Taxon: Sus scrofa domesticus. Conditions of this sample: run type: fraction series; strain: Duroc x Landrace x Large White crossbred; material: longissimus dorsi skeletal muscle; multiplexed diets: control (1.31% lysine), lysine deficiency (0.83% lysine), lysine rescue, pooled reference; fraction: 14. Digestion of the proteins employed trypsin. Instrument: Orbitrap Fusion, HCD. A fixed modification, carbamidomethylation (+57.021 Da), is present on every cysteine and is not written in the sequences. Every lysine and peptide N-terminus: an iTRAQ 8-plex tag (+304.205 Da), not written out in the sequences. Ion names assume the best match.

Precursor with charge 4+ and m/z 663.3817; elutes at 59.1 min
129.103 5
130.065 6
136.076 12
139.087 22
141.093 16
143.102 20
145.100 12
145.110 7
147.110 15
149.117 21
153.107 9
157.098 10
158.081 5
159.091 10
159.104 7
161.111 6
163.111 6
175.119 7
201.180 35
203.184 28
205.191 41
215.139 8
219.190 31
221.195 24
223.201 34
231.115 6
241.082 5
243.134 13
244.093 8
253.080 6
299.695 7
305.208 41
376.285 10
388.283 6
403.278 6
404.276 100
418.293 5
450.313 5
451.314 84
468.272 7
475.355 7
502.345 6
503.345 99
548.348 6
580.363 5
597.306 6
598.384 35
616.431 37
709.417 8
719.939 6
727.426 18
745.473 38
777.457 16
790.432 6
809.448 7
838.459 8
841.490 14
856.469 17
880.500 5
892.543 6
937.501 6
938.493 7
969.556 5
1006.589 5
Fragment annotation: y1 451.314, y2 598.384, y2^2+ 299.695, y3 727.426, y4 856.469, y5 969.556, b1 404.276, b2 503.345, b3 616.431, b4 745.473, b5 892.543, b6 1006.589, b7^2+ 719.939, b8^2+ 777.457, b9^2+ 841.490, y3-18 709.417, y4-18 838.459, a1 376.285, a2 475.355, IE-28 internal 215.139, IE internal 243.134, DQ internal 244.093, NKDQ internal 790.432, FNKD internal 809.448
Rank 1: VVIEFNKDQLEEFK (confidence 99%)
Modified residues: only the fixed ones
Chemical formula: C101[13C]21H196N27[15N]3O34
Calculated monoisotopic mass: 2649.5146 Da
Bonds covered: 13 of 13
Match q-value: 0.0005
Precursor neutral mass: 2649.498 Da